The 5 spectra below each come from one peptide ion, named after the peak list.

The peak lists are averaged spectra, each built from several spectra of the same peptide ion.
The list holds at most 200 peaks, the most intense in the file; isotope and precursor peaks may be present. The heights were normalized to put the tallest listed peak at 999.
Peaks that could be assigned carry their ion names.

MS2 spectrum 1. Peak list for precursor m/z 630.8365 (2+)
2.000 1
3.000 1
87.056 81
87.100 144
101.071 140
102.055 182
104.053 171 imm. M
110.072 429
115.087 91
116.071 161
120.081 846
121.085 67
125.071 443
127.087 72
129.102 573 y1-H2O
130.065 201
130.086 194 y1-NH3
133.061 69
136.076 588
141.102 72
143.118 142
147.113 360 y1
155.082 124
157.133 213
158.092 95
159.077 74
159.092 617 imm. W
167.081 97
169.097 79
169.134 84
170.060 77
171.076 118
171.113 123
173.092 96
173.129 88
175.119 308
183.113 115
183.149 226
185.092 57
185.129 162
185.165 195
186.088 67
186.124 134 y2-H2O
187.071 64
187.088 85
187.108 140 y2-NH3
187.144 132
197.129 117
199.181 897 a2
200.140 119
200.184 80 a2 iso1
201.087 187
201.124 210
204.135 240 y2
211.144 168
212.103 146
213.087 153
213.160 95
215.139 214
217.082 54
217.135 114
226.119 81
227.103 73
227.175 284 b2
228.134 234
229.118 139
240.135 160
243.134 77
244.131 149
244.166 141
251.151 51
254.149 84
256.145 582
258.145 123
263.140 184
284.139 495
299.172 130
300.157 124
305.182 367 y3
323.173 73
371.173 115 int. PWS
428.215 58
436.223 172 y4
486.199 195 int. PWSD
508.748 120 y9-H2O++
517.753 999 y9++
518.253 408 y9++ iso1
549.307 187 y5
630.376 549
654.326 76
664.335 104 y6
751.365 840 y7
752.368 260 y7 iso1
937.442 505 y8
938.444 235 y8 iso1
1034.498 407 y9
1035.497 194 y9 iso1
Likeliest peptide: ILPWSDLMTGK
Chance of being right: 99%
Not ruled out: none

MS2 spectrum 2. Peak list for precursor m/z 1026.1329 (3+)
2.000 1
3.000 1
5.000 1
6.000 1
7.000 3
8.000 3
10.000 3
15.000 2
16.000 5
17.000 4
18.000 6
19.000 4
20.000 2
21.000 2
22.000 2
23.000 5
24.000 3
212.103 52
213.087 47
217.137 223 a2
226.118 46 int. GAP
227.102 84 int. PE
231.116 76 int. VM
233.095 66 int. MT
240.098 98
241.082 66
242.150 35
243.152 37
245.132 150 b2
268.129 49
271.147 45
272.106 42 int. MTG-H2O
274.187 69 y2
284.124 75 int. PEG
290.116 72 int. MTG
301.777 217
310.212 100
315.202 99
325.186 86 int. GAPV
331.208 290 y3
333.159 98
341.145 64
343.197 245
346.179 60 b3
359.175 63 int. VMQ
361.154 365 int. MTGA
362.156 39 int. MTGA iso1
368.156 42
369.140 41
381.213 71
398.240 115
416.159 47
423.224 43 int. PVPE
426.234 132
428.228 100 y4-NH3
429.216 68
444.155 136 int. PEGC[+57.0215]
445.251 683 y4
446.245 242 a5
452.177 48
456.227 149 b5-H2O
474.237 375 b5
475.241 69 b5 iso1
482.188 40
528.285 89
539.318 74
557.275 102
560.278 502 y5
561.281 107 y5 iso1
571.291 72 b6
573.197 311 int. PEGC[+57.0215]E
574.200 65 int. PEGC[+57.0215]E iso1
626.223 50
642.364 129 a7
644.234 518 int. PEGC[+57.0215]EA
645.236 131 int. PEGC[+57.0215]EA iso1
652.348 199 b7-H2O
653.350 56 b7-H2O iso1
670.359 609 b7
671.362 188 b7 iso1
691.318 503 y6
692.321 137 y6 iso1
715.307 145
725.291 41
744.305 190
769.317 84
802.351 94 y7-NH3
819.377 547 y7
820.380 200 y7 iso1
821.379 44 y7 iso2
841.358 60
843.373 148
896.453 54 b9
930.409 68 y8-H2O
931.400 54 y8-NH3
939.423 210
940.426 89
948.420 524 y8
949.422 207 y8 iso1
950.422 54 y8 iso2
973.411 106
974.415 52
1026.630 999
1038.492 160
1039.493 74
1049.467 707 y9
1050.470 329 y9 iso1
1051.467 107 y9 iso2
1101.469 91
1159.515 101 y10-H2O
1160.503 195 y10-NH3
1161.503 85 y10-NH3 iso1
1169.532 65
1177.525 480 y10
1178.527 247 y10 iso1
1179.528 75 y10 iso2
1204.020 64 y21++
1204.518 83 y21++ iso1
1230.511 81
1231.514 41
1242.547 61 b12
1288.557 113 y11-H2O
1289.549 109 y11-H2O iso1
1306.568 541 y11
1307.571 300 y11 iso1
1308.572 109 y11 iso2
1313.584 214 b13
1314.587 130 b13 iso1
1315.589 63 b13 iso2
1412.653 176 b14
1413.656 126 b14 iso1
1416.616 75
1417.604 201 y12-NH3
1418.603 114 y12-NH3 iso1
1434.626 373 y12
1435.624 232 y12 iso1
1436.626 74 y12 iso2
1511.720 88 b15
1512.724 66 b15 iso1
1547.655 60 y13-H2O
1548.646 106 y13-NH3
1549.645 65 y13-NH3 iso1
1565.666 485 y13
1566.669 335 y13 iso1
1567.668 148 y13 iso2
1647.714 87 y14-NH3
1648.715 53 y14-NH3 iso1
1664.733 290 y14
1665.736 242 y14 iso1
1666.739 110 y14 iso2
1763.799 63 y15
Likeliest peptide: IMTGAPVPEGC[+57.0215]EAVVMQEQTEQMDNGVR
Chance of being right: 99%
Not ruled out: none

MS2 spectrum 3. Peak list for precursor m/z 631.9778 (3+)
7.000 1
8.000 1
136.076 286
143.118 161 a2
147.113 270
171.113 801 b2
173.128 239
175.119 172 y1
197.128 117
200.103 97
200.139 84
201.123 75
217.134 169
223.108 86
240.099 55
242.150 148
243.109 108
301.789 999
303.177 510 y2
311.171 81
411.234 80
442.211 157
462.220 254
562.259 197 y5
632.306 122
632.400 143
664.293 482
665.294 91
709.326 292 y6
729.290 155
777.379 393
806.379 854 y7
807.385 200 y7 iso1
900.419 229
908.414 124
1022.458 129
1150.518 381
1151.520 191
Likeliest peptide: IGDESTTITVAPFGSDQR
Chance of being right: 90%
Not ruled out: none

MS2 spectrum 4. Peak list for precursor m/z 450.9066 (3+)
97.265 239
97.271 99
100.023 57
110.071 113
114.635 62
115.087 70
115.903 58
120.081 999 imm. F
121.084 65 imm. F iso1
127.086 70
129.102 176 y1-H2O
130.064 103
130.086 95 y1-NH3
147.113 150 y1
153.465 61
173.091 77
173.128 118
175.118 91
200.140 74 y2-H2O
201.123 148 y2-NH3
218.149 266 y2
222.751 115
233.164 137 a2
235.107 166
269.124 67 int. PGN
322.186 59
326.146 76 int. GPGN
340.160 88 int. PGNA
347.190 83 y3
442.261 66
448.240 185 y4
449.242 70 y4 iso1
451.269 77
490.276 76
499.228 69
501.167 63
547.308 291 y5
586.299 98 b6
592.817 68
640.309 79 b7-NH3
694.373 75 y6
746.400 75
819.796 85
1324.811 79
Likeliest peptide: IFGPGNAFVTEAK
Chance of being right: 99%
Not ruled out: none

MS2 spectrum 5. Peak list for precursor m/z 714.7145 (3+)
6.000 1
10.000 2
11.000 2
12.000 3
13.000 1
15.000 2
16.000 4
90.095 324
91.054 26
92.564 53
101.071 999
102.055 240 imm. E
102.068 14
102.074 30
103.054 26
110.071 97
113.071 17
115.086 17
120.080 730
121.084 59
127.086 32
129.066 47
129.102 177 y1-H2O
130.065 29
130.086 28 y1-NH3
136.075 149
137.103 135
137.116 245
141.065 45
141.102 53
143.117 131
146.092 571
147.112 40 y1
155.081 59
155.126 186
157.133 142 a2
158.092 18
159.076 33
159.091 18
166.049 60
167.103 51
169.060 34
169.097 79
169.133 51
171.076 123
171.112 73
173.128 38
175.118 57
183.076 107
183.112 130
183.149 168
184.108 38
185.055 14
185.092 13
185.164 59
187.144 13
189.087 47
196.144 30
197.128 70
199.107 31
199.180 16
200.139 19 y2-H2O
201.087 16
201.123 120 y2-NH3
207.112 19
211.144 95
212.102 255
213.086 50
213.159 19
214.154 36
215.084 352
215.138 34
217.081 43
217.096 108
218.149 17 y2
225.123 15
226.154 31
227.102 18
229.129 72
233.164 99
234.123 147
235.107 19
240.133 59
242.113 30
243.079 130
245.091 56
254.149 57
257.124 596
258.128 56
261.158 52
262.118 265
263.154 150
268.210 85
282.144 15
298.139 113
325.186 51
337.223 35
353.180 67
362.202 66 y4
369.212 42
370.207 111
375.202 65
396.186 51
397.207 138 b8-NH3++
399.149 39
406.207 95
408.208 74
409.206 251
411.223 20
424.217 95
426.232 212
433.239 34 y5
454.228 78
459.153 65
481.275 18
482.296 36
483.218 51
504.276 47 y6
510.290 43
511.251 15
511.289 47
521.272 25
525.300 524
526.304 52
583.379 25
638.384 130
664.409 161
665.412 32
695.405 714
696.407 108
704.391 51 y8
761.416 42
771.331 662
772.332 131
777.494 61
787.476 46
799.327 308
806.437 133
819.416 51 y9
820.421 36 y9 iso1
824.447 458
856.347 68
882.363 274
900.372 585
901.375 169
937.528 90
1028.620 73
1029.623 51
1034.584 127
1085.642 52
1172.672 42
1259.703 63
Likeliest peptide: IAVPDGEKTLN[+0.9840]AIDSLAASGAK
Chance of being right: 90%
Not ruled out: none

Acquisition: Taxon: Escherichia coli. Fragmentation technique: HCD.